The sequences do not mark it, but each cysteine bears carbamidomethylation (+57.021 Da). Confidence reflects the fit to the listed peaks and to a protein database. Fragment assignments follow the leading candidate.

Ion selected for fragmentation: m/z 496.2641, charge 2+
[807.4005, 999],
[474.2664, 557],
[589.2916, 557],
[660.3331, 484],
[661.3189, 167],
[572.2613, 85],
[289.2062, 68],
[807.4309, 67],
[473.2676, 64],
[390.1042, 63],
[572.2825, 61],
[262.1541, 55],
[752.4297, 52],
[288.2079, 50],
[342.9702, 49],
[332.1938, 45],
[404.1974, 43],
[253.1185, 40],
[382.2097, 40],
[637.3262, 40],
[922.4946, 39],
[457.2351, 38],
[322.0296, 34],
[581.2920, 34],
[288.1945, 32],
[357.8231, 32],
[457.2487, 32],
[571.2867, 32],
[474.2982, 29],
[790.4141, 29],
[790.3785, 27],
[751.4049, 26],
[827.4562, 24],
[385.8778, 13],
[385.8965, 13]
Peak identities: 288.2079 -> y2+ +IR; 474.2664 -> y4+ +GE; 589.2916 -> y5+ +D; 660.3331 -> y6+ +A; 807.4005 -> y7+ +F; 404.1974 -> y7++; 332.1938 -> b3+ +ALF; 457.2351 -> y4-NH3+; 571.2867 -> y5-H2O+; 572.2613 -> y5-NH3+; 790.3785 -> y7-NH3+
Assignment: ALFADGEIR
Confidence in the match: firm, 99%
Modified residues: none
Theoretical neutral mass: 990.5134 Da
Precursor mass error: +0.2 ppm
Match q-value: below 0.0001
Protein's organism: Brucella abortus
Neutral mass: 990.514 Da

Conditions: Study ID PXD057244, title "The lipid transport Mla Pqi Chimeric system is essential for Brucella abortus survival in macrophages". Species sampled: Brucella abortus. Sample details: material: cell lysate; extract: Strep-tag affinity pull-down of MpcA (MagStrep XT beads). Proteins were proteolysed with trypsin. Instrument: timsTOF Pro.